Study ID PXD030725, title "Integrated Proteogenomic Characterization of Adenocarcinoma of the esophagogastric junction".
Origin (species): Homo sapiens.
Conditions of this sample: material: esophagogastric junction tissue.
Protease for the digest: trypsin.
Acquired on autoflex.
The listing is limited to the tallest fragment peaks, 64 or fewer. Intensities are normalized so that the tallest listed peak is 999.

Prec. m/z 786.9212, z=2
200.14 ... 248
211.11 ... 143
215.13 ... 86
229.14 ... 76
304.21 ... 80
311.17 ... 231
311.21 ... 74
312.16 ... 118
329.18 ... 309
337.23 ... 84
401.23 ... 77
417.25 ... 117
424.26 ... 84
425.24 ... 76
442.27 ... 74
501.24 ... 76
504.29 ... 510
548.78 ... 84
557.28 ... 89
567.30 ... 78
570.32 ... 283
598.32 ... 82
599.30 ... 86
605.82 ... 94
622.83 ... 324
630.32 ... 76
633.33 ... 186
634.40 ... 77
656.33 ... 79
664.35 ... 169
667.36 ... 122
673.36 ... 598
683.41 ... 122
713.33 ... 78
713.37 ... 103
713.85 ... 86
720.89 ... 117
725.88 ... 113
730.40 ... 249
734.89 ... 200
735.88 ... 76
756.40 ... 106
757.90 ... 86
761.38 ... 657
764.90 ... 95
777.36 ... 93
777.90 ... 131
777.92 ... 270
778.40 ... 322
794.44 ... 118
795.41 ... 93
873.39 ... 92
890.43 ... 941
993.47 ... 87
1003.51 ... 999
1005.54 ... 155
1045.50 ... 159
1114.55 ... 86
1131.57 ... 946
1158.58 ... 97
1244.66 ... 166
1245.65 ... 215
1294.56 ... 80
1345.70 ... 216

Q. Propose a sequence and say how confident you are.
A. NLTLQLEQESNKR
Assignment confidence: 99%

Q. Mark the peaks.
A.
* 200.14 = a2
* 211.11 = b2-NH3
* 311.17 = b3-H2O
* 312.16 = b3-NH3
* 329.18 = b3
* 417.25 = y3
* 425.24 = b4-NH3
* 442.27 = b4
* 504.29 = y4
* 557.28 = y9-H2O++
* 570.32 = b5
* 622.83 = y10++
* 633.33 = y5
* 664.35 = y11-H2O++
* 673.36 = y11++
* 683.41 = b6
* 720.89 = y12-H2O++
* 761.38 = y6
* 777.92 = precursor-H2O++
* 778.40 = precursor-NH3++
* 794.44 = b7-H2O
* 795.41 = b7-NH3
* 873.39 = y7-NH3
* 890.43 = y7
* 1003.51 = y8
* 1114.55 = y9-NH3
* 1131.57 = y9
* 1244.66 = y10
* 1345.70 = y11